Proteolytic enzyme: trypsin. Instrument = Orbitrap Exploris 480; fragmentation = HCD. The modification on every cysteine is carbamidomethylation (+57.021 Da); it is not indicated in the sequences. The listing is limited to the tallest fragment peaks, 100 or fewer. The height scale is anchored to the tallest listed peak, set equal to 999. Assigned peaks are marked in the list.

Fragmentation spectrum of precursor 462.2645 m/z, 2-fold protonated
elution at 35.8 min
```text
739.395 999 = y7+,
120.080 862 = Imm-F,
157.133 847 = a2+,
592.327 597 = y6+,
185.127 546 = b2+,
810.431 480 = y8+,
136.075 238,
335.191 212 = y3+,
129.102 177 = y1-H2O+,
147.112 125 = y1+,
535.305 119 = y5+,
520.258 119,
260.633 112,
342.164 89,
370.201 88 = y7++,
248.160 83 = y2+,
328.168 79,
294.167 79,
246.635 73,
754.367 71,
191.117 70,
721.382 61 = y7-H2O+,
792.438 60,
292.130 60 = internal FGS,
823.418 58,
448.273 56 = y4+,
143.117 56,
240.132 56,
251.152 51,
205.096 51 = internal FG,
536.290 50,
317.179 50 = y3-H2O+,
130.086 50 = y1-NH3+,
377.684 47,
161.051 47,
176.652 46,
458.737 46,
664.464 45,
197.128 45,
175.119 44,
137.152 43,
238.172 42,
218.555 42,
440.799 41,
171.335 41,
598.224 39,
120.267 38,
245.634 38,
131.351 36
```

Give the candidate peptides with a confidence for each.
LAFGSLSTK [very high]

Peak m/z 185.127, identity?
Peak at m/z 185.127, assigned b2+: the first 2 residues (LA), charge 1+.

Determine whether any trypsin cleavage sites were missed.
None present.

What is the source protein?
tRNA (32-2'-O)-methyltransferase regulator THADA (CELE_Y92H12A.5, W6RTG0), residues 451 to 459.